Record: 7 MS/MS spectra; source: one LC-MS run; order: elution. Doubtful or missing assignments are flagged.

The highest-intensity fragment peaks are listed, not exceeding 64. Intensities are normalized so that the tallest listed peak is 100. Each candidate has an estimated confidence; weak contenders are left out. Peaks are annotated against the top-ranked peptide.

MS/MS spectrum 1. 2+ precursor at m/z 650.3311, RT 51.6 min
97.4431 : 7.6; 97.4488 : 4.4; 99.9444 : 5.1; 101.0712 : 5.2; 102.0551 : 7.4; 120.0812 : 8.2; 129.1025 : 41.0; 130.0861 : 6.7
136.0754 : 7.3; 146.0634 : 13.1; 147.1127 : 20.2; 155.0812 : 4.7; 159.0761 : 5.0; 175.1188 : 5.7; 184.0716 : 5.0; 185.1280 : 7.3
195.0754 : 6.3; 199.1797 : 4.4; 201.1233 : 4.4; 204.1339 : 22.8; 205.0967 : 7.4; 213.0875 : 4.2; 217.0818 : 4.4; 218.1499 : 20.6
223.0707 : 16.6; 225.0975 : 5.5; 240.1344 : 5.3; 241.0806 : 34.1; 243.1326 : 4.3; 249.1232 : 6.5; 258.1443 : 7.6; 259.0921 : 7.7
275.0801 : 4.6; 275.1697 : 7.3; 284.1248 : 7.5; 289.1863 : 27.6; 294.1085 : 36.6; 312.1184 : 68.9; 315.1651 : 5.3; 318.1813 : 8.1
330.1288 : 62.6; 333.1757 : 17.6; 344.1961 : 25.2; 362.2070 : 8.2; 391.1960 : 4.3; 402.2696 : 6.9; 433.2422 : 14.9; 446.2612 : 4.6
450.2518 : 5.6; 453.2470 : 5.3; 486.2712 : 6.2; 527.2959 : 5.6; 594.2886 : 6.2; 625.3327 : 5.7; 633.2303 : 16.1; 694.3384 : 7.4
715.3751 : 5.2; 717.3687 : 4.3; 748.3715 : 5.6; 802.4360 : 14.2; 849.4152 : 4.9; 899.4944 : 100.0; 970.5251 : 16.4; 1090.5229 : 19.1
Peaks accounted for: Q immonium = 101.0712; E immonium = 102.0551; y1-H2O = 129.1025; y1-NH3 = 130.0861; y1 = 147.1127; int. PG = 155.0812; int. SA = 159.0761; int. AAP = 240.1344; b2-H2O = 241.0806; y2-NH3 = 258.1443; b2 = 259.0921; y2 = 275.1697; b3-H2O = 312.1184; b3 = 330.1288; y9++ = 450.2518; int. PGLNA = 453.2470; y8 = 802.4360; y9 = 899.4944; y10 = 970.5251
Sequences that fit:
1) [+42.0106]-ESAAPGLNATAQK (prob. 85%)
Error: +0.8 ppm | Stretches of unproven order: E1-S2, G6-A11

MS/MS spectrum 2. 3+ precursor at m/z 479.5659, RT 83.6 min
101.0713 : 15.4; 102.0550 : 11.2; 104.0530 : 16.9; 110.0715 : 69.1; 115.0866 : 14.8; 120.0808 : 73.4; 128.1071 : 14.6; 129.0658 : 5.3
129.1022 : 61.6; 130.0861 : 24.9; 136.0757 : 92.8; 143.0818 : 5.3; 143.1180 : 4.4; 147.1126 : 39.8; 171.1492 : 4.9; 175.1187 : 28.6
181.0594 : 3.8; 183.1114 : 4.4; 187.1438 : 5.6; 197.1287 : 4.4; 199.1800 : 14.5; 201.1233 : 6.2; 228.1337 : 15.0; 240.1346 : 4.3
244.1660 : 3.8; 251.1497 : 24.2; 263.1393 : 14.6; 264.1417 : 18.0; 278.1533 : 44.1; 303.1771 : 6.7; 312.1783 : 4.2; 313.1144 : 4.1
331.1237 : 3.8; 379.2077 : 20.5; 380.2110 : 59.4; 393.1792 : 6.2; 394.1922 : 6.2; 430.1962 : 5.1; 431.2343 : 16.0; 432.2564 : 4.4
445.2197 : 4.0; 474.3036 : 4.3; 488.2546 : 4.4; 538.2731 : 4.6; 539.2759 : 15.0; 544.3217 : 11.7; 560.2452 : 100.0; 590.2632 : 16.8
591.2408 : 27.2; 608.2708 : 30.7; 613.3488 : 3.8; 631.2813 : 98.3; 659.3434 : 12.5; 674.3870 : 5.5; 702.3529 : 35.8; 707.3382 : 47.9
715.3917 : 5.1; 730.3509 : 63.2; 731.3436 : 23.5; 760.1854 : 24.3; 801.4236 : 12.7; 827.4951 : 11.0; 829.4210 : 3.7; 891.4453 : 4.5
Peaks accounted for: Q immonium = 101.0713; M immonium = 104.0530; F immonium = 120.0808; y1-H2O = 129.1022; y1-NH3 = 130.0861; y1 = 147.1126; int. VQ = 228.1337; y2 = 278.1533; b2-H2O = 312.1783; int. QSD-H2O = 313.1144; int. QSD = 331.1237; y3 = 393.1792; int. VQSD = 430.1962; b3 = 445.2197; b4 = 560.2452; y5-H2O = 590.2632; y5-NH3 = 591.2408; y5 = 608.2708; b5 = 631.2813; a6 = 702.3529; y6 = 707.3382; b6 = 730.3509; a7 = 801.4236; b7 = 829.4210
Sequences that fit:
1) [+26.0157]-RFDDAVVQSDMK (prob. 80%)

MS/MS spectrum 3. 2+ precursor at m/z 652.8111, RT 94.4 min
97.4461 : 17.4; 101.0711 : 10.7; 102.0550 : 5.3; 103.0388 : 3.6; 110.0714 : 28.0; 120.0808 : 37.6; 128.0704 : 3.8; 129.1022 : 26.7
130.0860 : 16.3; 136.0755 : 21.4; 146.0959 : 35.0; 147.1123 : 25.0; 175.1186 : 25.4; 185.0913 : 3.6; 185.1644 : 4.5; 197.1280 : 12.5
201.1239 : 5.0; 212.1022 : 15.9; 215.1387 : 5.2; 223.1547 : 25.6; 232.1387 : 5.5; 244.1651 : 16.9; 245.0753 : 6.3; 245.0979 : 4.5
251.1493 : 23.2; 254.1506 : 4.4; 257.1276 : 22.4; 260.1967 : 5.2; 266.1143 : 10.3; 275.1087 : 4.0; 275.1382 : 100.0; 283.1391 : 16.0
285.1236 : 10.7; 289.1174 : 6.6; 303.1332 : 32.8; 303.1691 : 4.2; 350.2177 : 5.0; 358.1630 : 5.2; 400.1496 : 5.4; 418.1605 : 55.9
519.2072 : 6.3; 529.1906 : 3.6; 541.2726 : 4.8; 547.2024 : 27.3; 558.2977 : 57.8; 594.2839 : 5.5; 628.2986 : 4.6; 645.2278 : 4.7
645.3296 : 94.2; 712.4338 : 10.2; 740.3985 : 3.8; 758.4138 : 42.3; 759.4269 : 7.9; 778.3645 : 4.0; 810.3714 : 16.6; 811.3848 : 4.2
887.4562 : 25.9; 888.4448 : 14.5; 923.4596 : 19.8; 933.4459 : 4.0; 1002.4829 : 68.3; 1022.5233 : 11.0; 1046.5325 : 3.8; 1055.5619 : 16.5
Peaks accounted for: Q immonium = 101.0711; E immonium = 102.0550; F immonium = 120.0808; a1 = 128.0704; y1 = 175.1186; int. SP = 185.0913; int. LS = 201.1239; int. DE = 245.0753; a2 = 275.1382; b2-H2O = 285.1236; b2 = 303.1332; int. DEL = 358.1630; b3-H2O = 400.1496; b3 = 418.1605; a4 = 519.2072; b4-H2O = 529.1906; y5-NH3 = 541.2726; b4 = 547.2024; y5 = 558.2977; y6-NH3 = 628.2986; y6 = 645.3296; y7-H2O = 740.3985; y7 = 758.4138; y8 = 887.4562; y9 = 1002.4829
Sequences that fit:
1) [+26.0157]-EFDELSPSAQR (prob. 85%)
Error: +2.5 ppm | Stretches of unproven order: E1-F2, P7-Q10

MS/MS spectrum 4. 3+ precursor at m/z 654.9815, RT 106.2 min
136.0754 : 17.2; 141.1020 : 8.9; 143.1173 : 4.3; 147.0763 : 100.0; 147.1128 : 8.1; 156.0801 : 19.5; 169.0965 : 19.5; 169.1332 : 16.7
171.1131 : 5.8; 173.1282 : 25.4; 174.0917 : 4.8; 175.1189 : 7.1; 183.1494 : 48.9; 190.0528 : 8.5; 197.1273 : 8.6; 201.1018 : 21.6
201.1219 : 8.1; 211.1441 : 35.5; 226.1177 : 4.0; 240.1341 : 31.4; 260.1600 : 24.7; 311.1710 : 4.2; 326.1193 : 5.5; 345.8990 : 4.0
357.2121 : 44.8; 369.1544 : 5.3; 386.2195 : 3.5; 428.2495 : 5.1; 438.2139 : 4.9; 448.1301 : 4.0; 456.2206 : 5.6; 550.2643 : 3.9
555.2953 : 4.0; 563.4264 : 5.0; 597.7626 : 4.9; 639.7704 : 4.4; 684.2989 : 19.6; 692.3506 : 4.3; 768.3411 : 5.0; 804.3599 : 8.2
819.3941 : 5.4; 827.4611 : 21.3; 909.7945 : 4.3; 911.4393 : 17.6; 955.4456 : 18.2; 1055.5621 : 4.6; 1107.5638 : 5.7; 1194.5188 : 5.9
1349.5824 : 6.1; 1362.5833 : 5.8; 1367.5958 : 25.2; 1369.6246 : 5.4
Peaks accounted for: Y immonium = 136.0754; int. AP-CO = 141.1020; y1 = 147.0763; int. AP = 169.0965; int. PL-CO = 183.1494; a1 = 201.1018; int. PL = 211.1441; int. GAP = 226.1177; int. APA = 240.1341; y2 = 260.1600; int. APAA = 311.1710; y3 = 357.2121; y4 = 428.2495; b3-H2O = 438.2139; b3 = 456.2206; b4 = 555.2953; b10-H2O++ = 639.7704; b11++ = 684.2989; b5 = 692.3506; b13++ = 768.3411; b11-H2O = 1349.5824; b11 = 1367.5958
Sequences that fit:
1) [+42.0106]-WLNVHYHC[+57.0215]SGAPAAPLQ (prob. 90%)
Error: +1.0 ppm | Stretches of unproven order: W1-N3, Y6-A11, P12-A13

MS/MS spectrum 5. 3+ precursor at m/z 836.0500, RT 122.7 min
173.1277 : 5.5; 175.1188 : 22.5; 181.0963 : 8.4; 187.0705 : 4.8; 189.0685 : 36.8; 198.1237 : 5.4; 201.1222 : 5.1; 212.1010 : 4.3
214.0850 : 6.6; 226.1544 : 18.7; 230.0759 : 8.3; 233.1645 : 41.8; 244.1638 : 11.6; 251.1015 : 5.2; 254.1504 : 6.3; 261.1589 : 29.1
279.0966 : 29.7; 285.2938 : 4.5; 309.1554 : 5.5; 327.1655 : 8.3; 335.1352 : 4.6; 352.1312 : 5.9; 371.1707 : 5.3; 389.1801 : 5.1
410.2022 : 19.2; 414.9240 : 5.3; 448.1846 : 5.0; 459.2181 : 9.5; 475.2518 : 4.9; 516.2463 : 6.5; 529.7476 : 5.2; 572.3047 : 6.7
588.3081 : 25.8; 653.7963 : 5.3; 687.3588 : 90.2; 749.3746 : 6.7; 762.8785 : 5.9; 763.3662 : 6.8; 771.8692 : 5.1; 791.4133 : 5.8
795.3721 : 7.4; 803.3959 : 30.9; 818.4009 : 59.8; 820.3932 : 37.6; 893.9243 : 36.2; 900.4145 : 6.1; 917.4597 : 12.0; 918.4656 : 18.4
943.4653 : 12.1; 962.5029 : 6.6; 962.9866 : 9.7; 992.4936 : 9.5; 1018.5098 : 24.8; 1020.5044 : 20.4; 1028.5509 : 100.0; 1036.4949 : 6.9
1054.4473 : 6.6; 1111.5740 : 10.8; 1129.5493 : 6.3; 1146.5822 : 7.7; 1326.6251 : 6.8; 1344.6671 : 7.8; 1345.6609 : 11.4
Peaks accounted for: y1 = 175.1188; b2 = 189.0685; int. GPV = 254.1504; int. GTPA = 327.1655; b3 = 352.1312; y6 = 588.3081; y15++ = 762.8785; y9 = 803.3959; y16++ = 820.3932; y17++ = 893.9243; y18++ = 943.4653; y20++ = 1020.5044; y11 = 1028.5509; y12-H3PO4 = 1111.5740
Sequences that fit:
1) GMYDGPVFDLTTT[+79.9663]PKGGTPAGSTR (prob. 80%)
2) GMYDGPVFDLT[+79.9663]TTPKGGTPAGSTR (prob. 10%)
3) GMYDGPVFDLTT[+79.9663]TPKGGTPAGSTR (prob. 10%)
Too few site-determining ions to place the modification firmly.

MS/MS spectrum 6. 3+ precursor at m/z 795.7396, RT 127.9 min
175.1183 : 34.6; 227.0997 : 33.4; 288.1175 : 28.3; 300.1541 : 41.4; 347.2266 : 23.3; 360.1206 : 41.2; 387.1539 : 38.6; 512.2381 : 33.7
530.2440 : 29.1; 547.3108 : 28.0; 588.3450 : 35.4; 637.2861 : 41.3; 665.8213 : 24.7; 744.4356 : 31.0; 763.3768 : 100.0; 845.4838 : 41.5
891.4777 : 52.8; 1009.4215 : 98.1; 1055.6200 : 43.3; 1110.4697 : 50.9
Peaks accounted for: y1 = 175.1183; int. SEA = 288.1175; int. PM[+15.9949]D = 360.1206; b5-H2O = 512.2381; b5 = 530.2440; y6 = 588.3450; y8 = 744.4356; y9 = 845.4838; y11 = 1055.6200
Sequences that fit:
1) ELSEALPETPM[+15.9949]DPITGVGVVASR at M+1 (prob. 75%)
2) ELSEALPETP[+15.9949]MDPITGVGVVASR at M+1 (prob. 5%)
3) ELSEALP[+15.9949]ETPMDPITGVGVVASR at M+1 (prob. 5%)
Too few site-determining ions to place the modification firmly.

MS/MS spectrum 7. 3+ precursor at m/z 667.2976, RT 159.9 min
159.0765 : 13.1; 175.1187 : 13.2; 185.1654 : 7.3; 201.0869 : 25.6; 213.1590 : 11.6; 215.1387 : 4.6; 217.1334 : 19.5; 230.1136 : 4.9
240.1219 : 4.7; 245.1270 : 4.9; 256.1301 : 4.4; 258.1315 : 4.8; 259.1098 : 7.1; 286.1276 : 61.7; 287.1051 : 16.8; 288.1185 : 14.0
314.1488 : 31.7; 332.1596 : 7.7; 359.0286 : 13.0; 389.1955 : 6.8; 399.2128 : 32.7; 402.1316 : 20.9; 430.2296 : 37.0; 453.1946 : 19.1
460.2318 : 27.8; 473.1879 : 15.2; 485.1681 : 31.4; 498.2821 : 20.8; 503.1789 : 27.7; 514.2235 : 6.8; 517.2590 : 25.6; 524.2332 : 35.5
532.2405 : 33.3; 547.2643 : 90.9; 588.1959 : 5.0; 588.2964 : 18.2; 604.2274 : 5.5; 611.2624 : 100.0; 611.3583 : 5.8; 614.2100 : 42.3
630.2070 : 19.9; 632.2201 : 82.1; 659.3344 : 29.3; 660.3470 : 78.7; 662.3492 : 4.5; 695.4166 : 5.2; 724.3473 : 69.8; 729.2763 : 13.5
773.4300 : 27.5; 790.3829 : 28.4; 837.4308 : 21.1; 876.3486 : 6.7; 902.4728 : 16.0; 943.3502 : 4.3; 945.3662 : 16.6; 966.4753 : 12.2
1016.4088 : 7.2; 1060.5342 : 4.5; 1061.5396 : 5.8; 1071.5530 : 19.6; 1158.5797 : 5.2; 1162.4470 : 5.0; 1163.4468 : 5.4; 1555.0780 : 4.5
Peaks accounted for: y1 = 175.1187; a2 = 259.1098; b2 = 287.1051; int. SAE = 288.1185; int. PFS-H2O = 314.1488; int. PFS = 332.1596; y3-CH4SO = 389.1955; b3 = 402.1316; y3 = 453.1946; y4-CH4SO = 460.2318; b4-H2O = 485.1681; b4 = 503.1789; y4 = 524.2332; int. PFSAE = 532.2405; y5-CH4SO = 547.2643; a5 = 604.2274; y5 = 611.2624; b5-H2O = 614.2100; b5 = 632.2201; y6-CH4SO = 660.3470; y6 = 724.3473; b6 = 729.2763; y7-CH4SO = 773.4300; y7 = 837.4308; b7 = 876.3486; y8-CH4SO = 902.4728; b8-H2O = 945.3662; y8 = 966.4753; b9-H2O = 1016.4088; b10 = 1163.4468
Sequences that fit:
1) [+26.0157]-MEDTEPFSAELLSAMM[+15.9949]R (prob. 55%)
2) [+26.0157]-MEDTEPFSAELLSAM[+15.9949]MR (prob. 30%)
Too few site-determining ions to place the modification firmly.

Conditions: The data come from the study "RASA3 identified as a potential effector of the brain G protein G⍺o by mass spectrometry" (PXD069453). Origin (species): Mus musculus. The sample: material: whole brain lysate immunoprecipitate; treatment: anti-Gαo IP, GTPγS; dose: 100 µM nucleotide; extract: gel plug in-gel tryptic digest. The enzyme used for digestion was trypsin. Fragmentation by HCD; spectra measured on Q Exactive Plus.